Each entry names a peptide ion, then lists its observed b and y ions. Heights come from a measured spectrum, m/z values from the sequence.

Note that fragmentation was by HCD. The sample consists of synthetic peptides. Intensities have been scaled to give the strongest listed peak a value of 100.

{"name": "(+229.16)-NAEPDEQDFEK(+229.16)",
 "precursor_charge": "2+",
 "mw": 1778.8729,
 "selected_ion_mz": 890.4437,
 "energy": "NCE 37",
 "peaks": {"344.213": [59, "b1"],"376.276": [54, "y1"],"415.250": [52, "b2"],"505.318": [20, "y2"],"544.293": [100, "b3"],"618.801": [2, "y8++"],"641.346": [4, "b4"],"652.387": [58, "y3"],"756.373": [37, "b5"],"767.414": [18, "y4"],"885.415": [12, "b6"],"895.472": [12, "y5"],"1013.474": [5, "b7"],"1024.515": [22, "y6"],"1128.501": [22, "b8"],"1139.542": [5, "y7"],"1236.595": [47, "y8"],"1275.569": [4, "b9"],"1365.637": [3, "y9"],"1404.612": [5, "b10"],"1436.674": [6, "y10"]}}

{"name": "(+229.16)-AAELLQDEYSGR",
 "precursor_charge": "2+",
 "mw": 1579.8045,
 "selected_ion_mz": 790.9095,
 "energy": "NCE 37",
 "peaks": {"175.119": [33, "y1"],"232.140": [9, "y2"],"301.207": [50, "b1"],"319.172": [12, "y3"],"372.244": [32, "b2"],"482.236": [40, "y4"],"501.287": [80, "b3"],"611.278": [100, "y5"],"614.371": [80, "b4"],"726.305": [11, "y6"],"727.455": [51, "b5"],"854.364": [11, "y7"],"855.514": [16, "b6"],"967.448": [19, "y8"],"970.541": [41, "b7"],"1080.532": [22, "y9"],"1099.583": [25, "b8"],"1209.575": [12, "y10"],"1262.647": [4, "b9"],"1280.612": [22, "y11"],"1349.679": [2, "b10"]}}

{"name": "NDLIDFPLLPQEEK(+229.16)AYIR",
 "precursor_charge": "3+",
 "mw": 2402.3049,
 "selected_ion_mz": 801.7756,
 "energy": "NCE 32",
 "peaks": {"175.119": [7, "y1"],"230.077": [37, "b2"],"288.203": [1, "y2"],"343.161": [64, "b3"],"451.266": [1, "y3"],"456.245": [4, "b4"],"504.806": [2, "y6++"],"571.272": [4, "b5"],"681.883": [53, "y9++"],"718.341": [1, "b6"],"738.425": [17, "y10++"],"794.967": [7, "y11++"],"843.493": [100, "y12++"],"879.561": [2, "y5"],"917.027": [40, "y13++"],"974.541": [54, "y14++"],"1008.604": [3, "y6"],"1031.083": [24, "y15++"],"1087.625": [6, "y16++"],"1137.646": [2, "y7"],"1265.705": [2, "y8"],"1362.758": [42, "y9"],"1475.842": [4, "y10"],"1588.926": [1, "y11"],"1685.979": [1, "y12"]}}